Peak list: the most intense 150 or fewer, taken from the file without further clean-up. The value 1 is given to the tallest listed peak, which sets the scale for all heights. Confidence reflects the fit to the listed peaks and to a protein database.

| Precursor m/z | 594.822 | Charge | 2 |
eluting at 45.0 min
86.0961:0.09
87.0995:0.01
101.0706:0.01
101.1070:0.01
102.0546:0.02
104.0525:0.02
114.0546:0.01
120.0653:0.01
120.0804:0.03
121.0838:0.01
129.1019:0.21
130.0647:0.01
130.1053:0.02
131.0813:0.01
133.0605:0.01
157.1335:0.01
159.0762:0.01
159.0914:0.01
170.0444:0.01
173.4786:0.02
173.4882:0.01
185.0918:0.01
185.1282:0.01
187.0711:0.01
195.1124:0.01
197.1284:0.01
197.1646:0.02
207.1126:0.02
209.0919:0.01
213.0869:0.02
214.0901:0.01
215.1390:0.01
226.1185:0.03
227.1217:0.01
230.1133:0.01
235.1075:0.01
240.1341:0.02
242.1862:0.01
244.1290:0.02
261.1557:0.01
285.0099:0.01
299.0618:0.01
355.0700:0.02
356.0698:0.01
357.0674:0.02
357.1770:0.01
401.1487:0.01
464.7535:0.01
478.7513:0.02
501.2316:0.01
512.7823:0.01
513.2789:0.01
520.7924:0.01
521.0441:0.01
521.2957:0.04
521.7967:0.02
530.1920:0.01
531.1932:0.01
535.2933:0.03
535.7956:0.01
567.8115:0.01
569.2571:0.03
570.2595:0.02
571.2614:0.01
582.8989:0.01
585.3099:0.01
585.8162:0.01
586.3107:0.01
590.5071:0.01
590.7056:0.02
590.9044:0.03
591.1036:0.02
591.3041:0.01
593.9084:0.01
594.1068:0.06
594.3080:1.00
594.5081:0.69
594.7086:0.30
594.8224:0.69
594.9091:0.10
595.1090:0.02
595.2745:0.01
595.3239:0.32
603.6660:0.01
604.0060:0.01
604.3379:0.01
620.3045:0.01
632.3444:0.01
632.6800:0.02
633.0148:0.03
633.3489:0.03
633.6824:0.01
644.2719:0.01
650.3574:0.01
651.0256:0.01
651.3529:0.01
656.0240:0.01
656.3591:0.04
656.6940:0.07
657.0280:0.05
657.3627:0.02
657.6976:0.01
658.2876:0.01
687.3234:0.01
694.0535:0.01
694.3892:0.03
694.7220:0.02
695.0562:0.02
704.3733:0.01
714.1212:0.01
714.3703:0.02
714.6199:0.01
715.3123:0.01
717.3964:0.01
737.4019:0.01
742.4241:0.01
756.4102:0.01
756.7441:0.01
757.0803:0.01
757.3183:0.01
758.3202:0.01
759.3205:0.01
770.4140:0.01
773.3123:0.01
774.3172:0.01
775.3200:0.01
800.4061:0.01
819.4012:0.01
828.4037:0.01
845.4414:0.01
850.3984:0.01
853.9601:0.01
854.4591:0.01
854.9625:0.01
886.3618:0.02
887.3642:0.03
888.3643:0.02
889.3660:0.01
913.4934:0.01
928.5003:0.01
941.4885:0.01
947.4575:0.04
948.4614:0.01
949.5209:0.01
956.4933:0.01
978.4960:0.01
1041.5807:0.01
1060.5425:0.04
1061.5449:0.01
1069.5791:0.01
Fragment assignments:
120.0653: y1
704.3733: y5
819.4012: y6
947.4575: y7
1060.5425: y8
242.1862: b2
770.4140: b6
956.4933: b7
478.7513: b7 2+
1069.5791: b8
535.2933: b8 2+
102.0546: y1-H2O
215.1390: y2-H2O
101.1070: a1
742.4241: a6
928.5003: a7
1041.5807: a8
586.3107: precursor-NH3 2+
594.8224: precursor 2+
86.0961: L/I immonium
101.0706: Q immonium
159.0914: W immonium
87.0995: L/I immonium M+1
535.7956: b8 2+ M+1
948.4614: y7 M+1
1061.5449: y8 M+1
Putative peptide: KLQDREWLT
Est. probability: 0.99
Other candidates: -
Modifications: none
Chemical formula: C53H85N15O16
Intensity explained: 21%
Residues whose order the peaks leave open: R5-E6

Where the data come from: This sample is of Homo sapiens origin. Sample conditions: run type: fraction series; strain: SK-N-MC expressing HLA-A*02:01; material: cells; health: Ewing sarcoma; treatment: interferon gamma; dose: 100 IU/mL; time: 24 h; extract: HLA class I peptides (bb7.2 immunoprecipitation); fraction: 8. The peptides were analyzed without enzymatic digestion. Instrument: Orbitrap Fusion; fragmentation: HCD.